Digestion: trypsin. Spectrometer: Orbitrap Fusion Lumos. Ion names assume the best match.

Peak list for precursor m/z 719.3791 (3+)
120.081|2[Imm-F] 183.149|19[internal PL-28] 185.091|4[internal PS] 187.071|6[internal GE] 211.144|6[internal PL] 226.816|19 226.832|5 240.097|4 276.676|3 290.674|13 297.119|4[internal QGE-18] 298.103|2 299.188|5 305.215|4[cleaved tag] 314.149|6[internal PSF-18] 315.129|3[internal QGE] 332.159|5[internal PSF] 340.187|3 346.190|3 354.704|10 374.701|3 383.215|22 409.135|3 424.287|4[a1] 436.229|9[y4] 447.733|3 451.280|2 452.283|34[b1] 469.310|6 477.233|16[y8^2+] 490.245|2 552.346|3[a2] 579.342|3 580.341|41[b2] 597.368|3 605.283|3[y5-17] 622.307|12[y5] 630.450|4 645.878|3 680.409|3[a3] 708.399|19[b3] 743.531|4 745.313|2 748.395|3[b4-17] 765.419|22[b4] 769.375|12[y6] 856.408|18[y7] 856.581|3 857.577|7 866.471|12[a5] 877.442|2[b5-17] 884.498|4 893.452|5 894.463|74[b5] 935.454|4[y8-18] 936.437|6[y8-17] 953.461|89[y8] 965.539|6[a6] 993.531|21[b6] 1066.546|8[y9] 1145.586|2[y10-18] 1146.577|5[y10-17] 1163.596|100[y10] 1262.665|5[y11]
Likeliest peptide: (+304.21)-FQQGEVPLPSFWGGFR [confident, 99%]
Monoisotopic mass: 2155.1175 Da | Neutral mass: 2155.115 Da | Stretches of unproven order: G13-R16